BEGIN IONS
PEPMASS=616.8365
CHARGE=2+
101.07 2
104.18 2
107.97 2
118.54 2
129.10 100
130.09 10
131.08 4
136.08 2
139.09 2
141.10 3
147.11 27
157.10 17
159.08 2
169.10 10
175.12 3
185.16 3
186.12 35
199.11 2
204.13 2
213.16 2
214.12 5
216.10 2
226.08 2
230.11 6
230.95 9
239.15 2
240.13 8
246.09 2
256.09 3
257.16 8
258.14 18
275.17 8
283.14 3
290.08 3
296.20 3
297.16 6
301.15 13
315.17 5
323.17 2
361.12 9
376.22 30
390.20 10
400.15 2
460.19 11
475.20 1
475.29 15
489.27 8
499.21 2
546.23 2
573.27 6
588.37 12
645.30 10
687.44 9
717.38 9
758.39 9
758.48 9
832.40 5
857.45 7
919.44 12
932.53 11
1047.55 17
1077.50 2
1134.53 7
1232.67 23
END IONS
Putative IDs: {"GKDC[+71.0371]AVIVTQK": "probable"}
Modified residues: propionamide on C4 | Theoretical neutral mass: 1231.6595 Da | Matched intensity: 74% | Species: Mus musculus
Annotation:
immonium Q	101.07
y1-H2O	129.10
y1-NH3	130.09
y1	147.11
b2-NH3	169.10
int. VI-CO	185.16
b2	186.12
int. VI	213.16
int. TQ	230.11
int. C[+71.0371]A	246.09
y2-H2O	257.16
y2-NH3	258.14
y2	275.17
b3-H2O	283.14
int. DC[+71.0371]	290.08
b3	301.15
int. DC[+71.0371]A	361.12
y3	376.22
int. DC[+71.0371]AV	460.19
b4	475.20
y4	475.29
b5	546.23
y5	588.37
b6	645.30
y6	687.44
b7	758.39
y7	758.48
b8	857.45
y8	932.53
y9	1047.55
parent	1232.67

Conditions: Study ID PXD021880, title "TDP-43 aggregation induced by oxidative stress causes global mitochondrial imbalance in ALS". Source species: Mus musculus. The digestion used trypsin. Measurements were performed with Q Exactive HF as the instrument. Fragments with a clear isotope pattern were recalculated as singly charged ions.